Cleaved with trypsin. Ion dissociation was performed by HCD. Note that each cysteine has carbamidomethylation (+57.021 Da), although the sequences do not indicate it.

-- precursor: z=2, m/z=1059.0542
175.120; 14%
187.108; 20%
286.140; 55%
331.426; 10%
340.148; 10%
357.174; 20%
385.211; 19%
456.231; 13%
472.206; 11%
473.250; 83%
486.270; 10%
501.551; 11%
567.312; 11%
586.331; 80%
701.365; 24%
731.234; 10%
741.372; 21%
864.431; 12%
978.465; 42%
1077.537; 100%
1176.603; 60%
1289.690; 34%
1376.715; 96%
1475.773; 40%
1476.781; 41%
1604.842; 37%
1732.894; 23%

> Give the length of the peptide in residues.
Residues: 19.

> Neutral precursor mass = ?
Neutral mass: 2116.094 Da; formula: (m/z − 1.00728) × 2.

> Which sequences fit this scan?
GLDVQEVSLVVNYDLPNSR [very high]

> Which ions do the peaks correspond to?
y9 (1077.537), y12 (1376.715), y4 (473.250), y5 (586.331), y10 (1176.603), b3 (286.140), y8 (978.465), y13 iso1 (1476.781), y13 (1475.773), y14 (1604.842), y11 (1289.690), y6 (701.365), y15 (1732.894), b7 (741.372), internal VS (187.108), b4 (385.211), y1 (175.120), y7 (864.431), internal DVQE (472.206)

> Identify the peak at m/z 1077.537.
m/z: 1077.537 | Ion: y9 | Description: the last 9 residues (VNYDLPNSR), charge 1+

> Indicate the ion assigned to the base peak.
You are looking at y9 at m/z 1077.537, which corresponds to the last 9 residues (VNYDLPNSR), charge 1+.

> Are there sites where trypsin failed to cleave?
No site was missed.

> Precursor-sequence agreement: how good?
By calculation the m/z is 1059.0473, which means an error of +6.5 ppm.